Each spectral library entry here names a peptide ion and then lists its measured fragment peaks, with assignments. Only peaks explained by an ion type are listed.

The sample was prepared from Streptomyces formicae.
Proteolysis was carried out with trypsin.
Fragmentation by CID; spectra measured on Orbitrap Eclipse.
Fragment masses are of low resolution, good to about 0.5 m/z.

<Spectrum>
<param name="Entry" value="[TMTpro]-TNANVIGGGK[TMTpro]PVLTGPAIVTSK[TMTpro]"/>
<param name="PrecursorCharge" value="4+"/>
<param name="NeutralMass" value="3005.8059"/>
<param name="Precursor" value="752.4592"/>
<Mz>451.35 452.33 502.38 538.42 539.36 639.42 640.43 695.64 738.54 739.43 743.92 761.44 804.52 859.03 915.57 966.53 994.57 1045.66 1078.67</Mz>
<height>999 159 107 794 209 861 206 72 391 130 224 676 127 129 255 363 167 89 143</height>
<annotation>"y1" "y1 13C" "b2-H2O" "y2" "y2 13C" "y3" "y3 13C" "y11++" "y4" "y4 13C" "y12++" "b10++" "b5" "b12++" "b13++" "b14++" "b15++" "y16++" "b17++"</annotation>
</Spectrum>
Assignment confidence: secure

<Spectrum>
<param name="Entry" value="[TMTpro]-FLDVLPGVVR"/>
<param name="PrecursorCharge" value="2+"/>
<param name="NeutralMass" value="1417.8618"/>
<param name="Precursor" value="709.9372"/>
<Mz>424.36 452.32 510.26 527.39 565.36 640.56 680.43 681.40 700.97 739.50 740.39 779.51 854.54 892.55 967.62 968.59 1145.72 1244.73</Mz>
<height>57 252 173 243 135 93 888 61 165 999 47 156 217 481 306 68 62 158</height>
<annotation>"a1" "b1" "y5-NH3" "y5" "b2" "y6" "b3" "b3 13C" "p-H2O++" "y7" "y7 13C" "b4" "y8" "b5" "y9" "y9 13C" "b8" "b9"</annotation>
</Spectrum>
Assignment confidence: secure